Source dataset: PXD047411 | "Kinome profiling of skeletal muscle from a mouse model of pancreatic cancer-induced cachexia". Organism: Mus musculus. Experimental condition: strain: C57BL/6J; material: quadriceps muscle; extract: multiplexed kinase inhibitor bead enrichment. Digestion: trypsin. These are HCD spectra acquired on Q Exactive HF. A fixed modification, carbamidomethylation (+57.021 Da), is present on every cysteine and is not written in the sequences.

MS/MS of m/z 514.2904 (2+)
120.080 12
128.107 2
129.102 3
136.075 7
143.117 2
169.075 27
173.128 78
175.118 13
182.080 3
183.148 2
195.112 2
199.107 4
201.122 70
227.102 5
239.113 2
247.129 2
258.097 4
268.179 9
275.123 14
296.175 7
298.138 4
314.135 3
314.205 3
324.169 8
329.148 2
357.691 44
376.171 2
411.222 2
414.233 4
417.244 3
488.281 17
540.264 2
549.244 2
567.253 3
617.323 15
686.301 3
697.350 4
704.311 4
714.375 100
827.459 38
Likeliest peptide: TVLPEALER
Match confidence: 99%
Modifications: none | Molecular formula: C45H78N12O15 | Monoisotopic mass: 1026.5710 Da | Share of listed intensity explained: 76% | Cleavages seen: 6 of 8 | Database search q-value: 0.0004 | Observed mass: 1026.566 Da | Cleavage: one end was not made by the enzyme
Ions assigned: y6 (714.375), a2 (173.128), b2 (201.122), y6²⁺ (357.691), y7 (827.459), y4 (488.281), y5 (617.323), y1 (175.118), int PE (227.102), int PE-CO (199.107), y7²⁺ (414.233), y6-NH3 (697.350), int PEA (298.138), y3 (417.244), b3 (314.205), int PEALE (540.264), int LPEA (411.222)